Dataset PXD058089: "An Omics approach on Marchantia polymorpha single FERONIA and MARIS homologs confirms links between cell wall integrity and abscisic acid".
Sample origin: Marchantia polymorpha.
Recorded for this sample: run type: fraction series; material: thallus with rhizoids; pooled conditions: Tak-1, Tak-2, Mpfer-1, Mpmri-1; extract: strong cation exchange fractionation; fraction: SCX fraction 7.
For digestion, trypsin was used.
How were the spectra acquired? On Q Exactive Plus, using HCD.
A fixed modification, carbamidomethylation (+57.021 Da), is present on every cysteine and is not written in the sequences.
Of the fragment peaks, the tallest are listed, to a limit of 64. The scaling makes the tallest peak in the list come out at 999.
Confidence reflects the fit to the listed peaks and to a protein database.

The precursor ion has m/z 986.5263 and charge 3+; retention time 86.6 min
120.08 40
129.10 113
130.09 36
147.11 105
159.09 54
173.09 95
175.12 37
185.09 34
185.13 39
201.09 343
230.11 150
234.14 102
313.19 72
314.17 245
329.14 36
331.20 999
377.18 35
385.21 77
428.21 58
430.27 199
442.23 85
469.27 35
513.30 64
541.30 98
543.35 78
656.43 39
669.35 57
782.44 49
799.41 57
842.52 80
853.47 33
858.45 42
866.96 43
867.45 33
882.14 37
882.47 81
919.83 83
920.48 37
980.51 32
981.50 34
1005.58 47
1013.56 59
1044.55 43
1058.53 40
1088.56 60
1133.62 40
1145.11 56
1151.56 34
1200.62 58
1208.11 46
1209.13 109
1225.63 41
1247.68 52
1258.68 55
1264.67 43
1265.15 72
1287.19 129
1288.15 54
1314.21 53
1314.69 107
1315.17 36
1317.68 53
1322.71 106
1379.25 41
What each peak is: 129.10 -> y1-H2O, 130.09 -> y1-NH3, 147.11 -> y1, 159.09 -> immonium W, 173.09 -> a2, 185.09 -> internal PS, 185.13 -> internal IA, 201.09 -> b2, 234.14 -> y2, 313.19 -> y3-H2O, 314.17 -> b3, 331.20 -> y3, 385.21 -> b4, 430.27 -> y4, 442.23 -> b5, 513.30 -> a6, 541.30 -> b6, 543.35 -> y5, 656.43 -> y6, 669.35 -> b7, 782.44 -> b8, 799.41 -> b15++, 842.52 -> y7, 853.47 -> b9, 858.45 -> y14-NH3++, 866.96 -> y14++, 882.14 -> y23+++, 882.47 -> y23+++ 13C, 919.83 -> y24+++, 980.51 -> p-H2O+++, 1005.58 -> y8, 1044.55 -> y17-NH3++, 1058.53 -> b19++, 1088.56 -> y18++, 1133.62 -> y9, 1145.11 -> y19++, 1151.56 -> b20++, 1200.62 -> y20-NH3++, 1208.11 -> b21++, 1209.13 -> y20++, 1225.63 -> b12, 1247.68 -> y10, 1258.68 -> y21++, 1264.67 -> b22++, 1287.19 -> y22++, 1314.21 -> b23++, 1322.71 -> y23++, 1379.25 -> y24++
Best hit: AEIAGVQLAEKDEKDLNQYWIIVPSK - near certain
Mods: none
Formula: C134H213N33O42
Mass error: +0.8 ppm
Matched intensity: 84%
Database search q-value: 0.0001
Species: Marchantia polymorpha
Observed mass: 2956.557 Da
Residues the ladder does not order: A1-E2, E10-D12, E13-D15